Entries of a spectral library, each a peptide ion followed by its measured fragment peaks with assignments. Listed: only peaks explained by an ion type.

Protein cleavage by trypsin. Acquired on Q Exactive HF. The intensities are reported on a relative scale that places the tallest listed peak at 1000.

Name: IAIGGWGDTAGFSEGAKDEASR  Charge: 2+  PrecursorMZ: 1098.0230
[1897.81, 207] (y19)
[1597.71, 521] (y16)
[1425.66, 483] (y14)
[1324.61, 406] (y13)
[1253.58, 860] (y12)
[1196.55, 227] (y11)
[1049.48, 658] (y10)
[962.45, 251] (y9)
[833.41, 726] (y8)
[776.39, 138] (y7)
[705.35, 271] (y6)
[577.26, 380] (y5)
[462.23, 1000] (y4)
[414.21, 113] (int(IGGW))
[333.19, 376] (y3)
[301.13, 223] (int(GGW))
[299.17, 296] (int(AIGG))
[262.15, 178] (y2)
[244.11, 133] (int(GW))
[228.14, 205] (int(IGG))
[185.13, 563] (b2)
[175.12, 215] (y1)
[159.09, 562] (Imm-W)
[157.13, 312] (a2)
[120.08, 136] (Imm-F)
Confidence: secure, 99%

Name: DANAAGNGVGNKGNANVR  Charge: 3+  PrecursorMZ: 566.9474
[1028.55, 79] (y10)
[929.48, 740] (y9)
[912.47, 178] (y9-NH3)
[872.47, 129] (y8)
[758.43, 279] (y7)
[630.33, 1000] (y6)
[573.31, 120] (y5)
[543.29, 77] (y11++)
[465.25, 80] (y9++)
[459.27, 74] (y4)
[372.15, 160] (b4)
[371.20, 78] (y3-NH3)
[301.12, 378] (b3)
[300.17, 86] (int(GNK))
[300.13, 99] (int(NAN))
[283.11, 128] (b3-H2O)
[229.09, 133] (int(GNG))
[187.07, 375] (b2)
[186.09, 300] (int(AN))
[175.12, 450] (y1)
[172.07, 83] (int(GN))
[169.06, 90] (b2-H2O)
[159.08, 722] (a2)
[158.09, 189] (y1-NH3)
[143.08, 123] (int(AA))
Confidence: secure, 99%

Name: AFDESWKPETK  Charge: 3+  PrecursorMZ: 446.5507
[875.47, 51] (y7)
[602.35, 78] (y5)
[474.26, 304] (y4)
[456.24, 53] (y4-H2O)
[332.11, 44] (int(DES))
[328.15, 61] (int(PET))
[248.16, 171] (y2)
[191.12, 211] (a2)
[159.09, 206] (Imm-W)
[147.11, 69] (y1)
[130.09, 58] (y1-NH3)
[129.10, 333] (y1-H2O)
[120.08, 1000] (Imm-F)
Confidence: secure, 99%